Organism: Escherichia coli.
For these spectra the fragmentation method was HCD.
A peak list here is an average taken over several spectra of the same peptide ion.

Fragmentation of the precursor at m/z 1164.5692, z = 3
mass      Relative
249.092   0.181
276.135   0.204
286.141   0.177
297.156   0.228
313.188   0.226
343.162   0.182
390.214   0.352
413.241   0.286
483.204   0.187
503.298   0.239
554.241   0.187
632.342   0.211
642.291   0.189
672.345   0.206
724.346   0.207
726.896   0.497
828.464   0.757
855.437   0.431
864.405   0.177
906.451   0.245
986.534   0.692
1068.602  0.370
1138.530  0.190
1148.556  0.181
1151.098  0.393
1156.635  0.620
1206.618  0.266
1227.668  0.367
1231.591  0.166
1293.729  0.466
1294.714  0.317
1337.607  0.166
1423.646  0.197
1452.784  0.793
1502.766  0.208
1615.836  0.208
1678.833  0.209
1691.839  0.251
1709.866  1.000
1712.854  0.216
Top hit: TMTVGTVSMDM[Oxidation]LAVDLTPC[Carbamidomethyl]PQAGIGTPVELWGK
Match probability: 35%
Other contenders: TMTVGTVSM[Oxidation]DMLAVDLTPC[Carbamidomethyl]PQAGIGTPVELWGK, probability 30%; TM[Oxidation]TVGTVSMDMLAVDLTPC[Carbamidomethyl]PQAGIGTPVELWGK, probability 20%
From protein: Alanine racemase, catabolic (dadX, P29012); Position in protein: 293-325
Explained peaks, assuming the first:
ion	m/z
AVD internal	286.141
PQA internal	297.156
y3	390.214
PC[Carbamidomethyl]PQ internal	483.204
y4	503.298
PC[Carbamidomethyl]PQA internal	554.241
y5	632.342
b7-H2O	672.345
y14 2+	726.896
y7	828.464
y16 2+	855.437
y9	986.534
y11	1156.635
y12	1227.668
y14	1452.784
y16	1709.866